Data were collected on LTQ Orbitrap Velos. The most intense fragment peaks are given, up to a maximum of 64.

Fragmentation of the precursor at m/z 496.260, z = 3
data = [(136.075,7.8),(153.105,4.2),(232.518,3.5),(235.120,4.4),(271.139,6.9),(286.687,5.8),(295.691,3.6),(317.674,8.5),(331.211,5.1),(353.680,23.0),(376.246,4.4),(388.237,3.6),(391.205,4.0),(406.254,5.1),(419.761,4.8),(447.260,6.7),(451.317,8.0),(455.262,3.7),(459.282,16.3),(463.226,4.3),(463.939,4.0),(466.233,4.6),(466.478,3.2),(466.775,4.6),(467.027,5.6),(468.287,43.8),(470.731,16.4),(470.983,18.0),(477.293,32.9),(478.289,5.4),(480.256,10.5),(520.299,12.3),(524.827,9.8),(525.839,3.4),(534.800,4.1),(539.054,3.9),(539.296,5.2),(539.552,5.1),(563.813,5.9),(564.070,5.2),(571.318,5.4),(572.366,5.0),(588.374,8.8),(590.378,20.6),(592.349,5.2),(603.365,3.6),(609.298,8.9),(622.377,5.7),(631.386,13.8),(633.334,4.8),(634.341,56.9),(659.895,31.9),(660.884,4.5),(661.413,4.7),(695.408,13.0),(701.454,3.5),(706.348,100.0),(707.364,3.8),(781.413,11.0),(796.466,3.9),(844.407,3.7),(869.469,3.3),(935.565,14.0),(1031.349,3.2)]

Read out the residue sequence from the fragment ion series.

Converting the precursor at m/z 496.260 (3+) to neutral mass gives 1485.758 Da.

Series: y; read from: C-terminus; start: water plus a proton (19.018):
y(n) 480.256: +461.238 = a stretch that the mass alone does not identify
y(n) 609.298: +129.042 = E
y(n) 706.348: +97.050 = P
Between the last y ion and the whole peptide (MH+): 780.42 = a stretch that the mass alone does not identify

Series: b; read from: N-terminus; start: a proton (1.007):
b1 406.254: +405.247 = T with the terminal +304.21
b2 520.299: +114.045 = N
b3 634.341: +114.042 = N
b4 781.413: +147.072 = F

Putting the steps together: [iTRAQ8plex]-TNNFPE[461.238 Da]. This is not a full sequence.

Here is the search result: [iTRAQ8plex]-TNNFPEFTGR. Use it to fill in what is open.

- FTGR: calculated 461.239, observed 461.238
Total: 1485.752 Da calculated, 1485.758 Da from the precursor.

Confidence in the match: good, 90%
Ions assigned: {"480.26": "y4", "609.30": "y5 +E", "706.35": "y6 +P", "353.68": "y6²⁺", "406.25": "b1 +[iTRAQ8plex]-T", "520.30": "b2 +N", "634.34": "b3 +N", "781.41": "b4 +F", "463.23": "y4-NH3", "707.36": "y6 13C"}